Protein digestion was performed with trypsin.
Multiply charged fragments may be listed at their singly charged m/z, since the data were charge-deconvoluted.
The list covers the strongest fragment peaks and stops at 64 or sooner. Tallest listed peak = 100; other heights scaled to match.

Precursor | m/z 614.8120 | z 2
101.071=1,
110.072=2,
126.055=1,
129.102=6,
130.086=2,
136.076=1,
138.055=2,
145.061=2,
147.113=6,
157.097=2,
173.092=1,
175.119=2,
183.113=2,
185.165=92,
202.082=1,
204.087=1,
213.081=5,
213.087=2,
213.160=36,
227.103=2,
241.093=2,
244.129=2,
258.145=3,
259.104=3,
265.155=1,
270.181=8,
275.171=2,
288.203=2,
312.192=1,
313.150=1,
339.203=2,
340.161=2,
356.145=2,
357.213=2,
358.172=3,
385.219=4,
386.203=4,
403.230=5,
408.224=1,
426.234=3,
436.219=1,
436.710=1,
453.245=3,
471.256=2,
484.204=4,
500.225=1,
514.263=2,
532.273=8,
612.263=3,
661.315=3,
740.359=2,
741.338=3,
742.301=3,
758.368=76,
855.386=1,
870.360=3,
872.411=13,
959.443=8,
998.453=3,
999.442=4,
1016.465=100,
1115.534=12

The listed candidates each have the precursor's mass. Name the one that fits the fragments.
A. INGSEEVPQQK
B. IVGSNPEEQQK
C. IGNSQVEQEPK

B, namely IVGSNPEEQQK. The number of matched b and y ions is 4 for A, 15 for B and 2 for C.

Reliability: almost certain, 99%
Peak assignments: {"y9": 1016.465, "a2": 185.165, "y6": 758.368, "b2": 213.160, "y7": 872.411, "y10": 1115.534, "b3": 270.181, "y8": 959.443, "y4": 532.273, "y1": 147.113, "y1-18": 129.102, "y3": 403.230, "y3-18": 385.219, "int(PEEQ)": 484.204, "y3-17": 386.203, "y9-17": 999.442, "y9-18": 998.453, "y5": 661.315, "b5-18": 453.245, "y6-17": 741.338, "int(GSN)": 259.104, "int(PEEQQ)": 612.263, "y2-17": 258.145, "int(VGSN)": 358.172, "b5": 471.256, "int(PEE)": 356.145, "int(VG)": 157.097, "b4": 357.213, "int(PE)": 227.103, "b4-18": 339.203, "int(GS)": 145.061, "y2": 275.171, "y4-18": 514.263, "y6-18": 740.359, "int(GSN-18)": 241.093, "int(VGS)": 244.129, "y1-17": 130.086, "y7-17": 855.386, "int(SN)": 202.082, "Imm-Q": 101.071, "y9-17^2": 500.225, "y7^2": 436.710}